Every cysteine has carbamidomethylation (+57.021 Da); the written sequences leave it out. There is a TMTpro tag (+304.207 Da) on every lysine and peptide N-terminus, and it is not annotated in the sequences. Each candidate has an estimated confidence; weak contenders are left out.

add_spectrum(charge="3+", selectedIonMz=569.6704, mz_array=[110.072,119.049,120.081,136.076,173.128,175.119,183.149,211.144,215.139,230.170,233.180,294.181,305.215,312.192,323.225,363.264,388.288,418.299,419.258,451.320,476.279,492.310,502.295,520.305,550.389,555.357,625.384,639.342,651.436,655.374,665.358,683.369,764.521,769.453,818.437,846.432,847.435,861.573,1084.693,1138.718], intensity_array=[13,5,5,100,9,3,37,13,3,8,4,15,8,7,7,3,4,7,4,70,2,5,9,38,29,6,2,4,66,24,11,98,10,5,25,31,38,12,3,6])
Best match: GGTYYPITVK
How sure: high, 99%
Alternative assignments: none
Calculated monoisotopic mass: 1705.9900 Da
Mass error: -0.4 ppm
Bonds covered: 8 of 9
Source protein: Methylcrotonoyl-CoA carboxylase beta chain, mitochondrial (MCCC2, A0A9F5IXV2)
Residues: 94-103
Protein's organism: Python bivittatus
Order not fixed by the main ion series: G1-G2
Peak labels:
y1	451.32
y2	550.39
y3	651.44
y4	764.52
y5	861.57
b2	419.26
b3	520.31
b4	683.37
b5	846.43
b3-H2O	502.30
b4-H2O	665.36
a3	492.31
a4	655.37
a5	818.44
internal-PI-CO	183.15
internal-PI	211.14
internal-IT	215.14
internal-PIT-H2O	294.18
internal-PIT	312.19
imm. Y	136.08
intact tag	305.22

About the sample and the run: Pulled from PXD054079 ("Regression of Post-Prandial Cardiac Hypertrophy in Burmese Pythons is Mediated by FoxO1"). Biological source: Python bivittatus. Sample conditions: material: heart ventricle tissue; mixed: pooled feeding timepoints (TMT multiplex). Proteins were digested with trypsin. Acquired on Q Exactive HF-X. Fragments with a clear isotope pattern were recalculated as singly charged ions.